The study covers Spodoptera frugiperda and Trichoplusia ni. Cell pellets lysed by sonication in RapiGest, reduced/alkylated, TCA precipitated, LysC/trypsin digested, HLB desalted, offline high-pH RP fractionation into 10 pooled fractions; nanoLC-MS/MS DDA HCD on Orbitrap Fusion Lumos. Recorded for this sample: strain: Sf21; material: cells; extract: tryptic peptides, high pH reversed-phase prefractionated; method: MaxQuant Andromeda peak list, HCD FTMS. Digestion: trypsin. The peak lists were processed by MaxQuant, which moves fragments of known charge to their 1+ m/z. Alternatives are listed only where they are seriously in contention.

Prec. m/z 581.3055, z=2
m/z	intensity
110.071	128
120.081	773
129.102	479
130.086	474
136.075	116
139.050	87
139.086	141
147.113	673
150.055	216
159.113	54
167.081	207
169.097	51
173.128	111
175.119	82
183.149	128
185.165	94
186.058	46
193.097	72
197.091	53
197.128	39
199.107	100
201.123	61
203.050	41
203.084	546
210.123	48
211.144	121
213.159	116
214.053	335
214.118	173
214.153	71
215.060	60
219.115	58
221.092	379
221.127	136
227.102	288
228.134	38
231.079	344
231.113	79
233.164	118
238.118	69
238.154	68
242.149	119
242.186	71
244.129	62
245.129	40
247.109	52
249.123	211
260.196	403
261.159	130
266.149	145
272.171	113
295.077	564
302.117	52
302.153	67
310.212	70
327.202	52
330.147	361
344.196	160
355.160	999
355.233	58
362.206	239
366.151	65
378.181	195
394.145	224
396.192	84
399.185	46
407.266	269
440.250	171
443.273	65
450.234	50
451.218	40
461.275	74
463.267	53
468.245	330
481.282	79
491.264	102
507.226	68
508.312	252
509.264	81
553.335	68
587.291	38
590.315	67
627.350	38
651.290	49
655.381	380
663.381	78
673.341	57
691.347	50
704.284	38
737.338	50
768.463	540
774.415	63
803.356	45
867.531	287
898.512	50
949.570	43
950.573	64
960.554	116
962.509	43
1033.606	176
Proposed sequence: M[+15.9949]M[+15.9949]VLFTFLK (high, 99%)
Chemical formula: C55H88N10O13S2; Matched intensity: 45%; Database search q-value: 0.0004; Residues the ladder does not order: none
Ions assigned: {"imm. F": 120.081, "y1-H2O": 129.102, "y1-NH3": 130.086, "y1": 147.113, "b2-CH4SO": 231.079, "y2-H2O": 242.186, "y2": 260.196, "b2": 295.077, "b3-CH4SO": 330.147, "LFT-H2O internal": 344.196, "LFT internal": 362.206, "a3": 366.151, "FTF-H2O internal": 378.181, "b3": 394.145, "FTF internal": 396.192, "y3": 407.266, "VLFT internal": 461.275, "b4": 507.226, "y4": 508.312, "y5": 655.381, "b6-CH4SO": 691.347, "b6-H2O": 737.338, "y6": 768.463, "y7": 867.531, "y8-CH4SO": 950.573}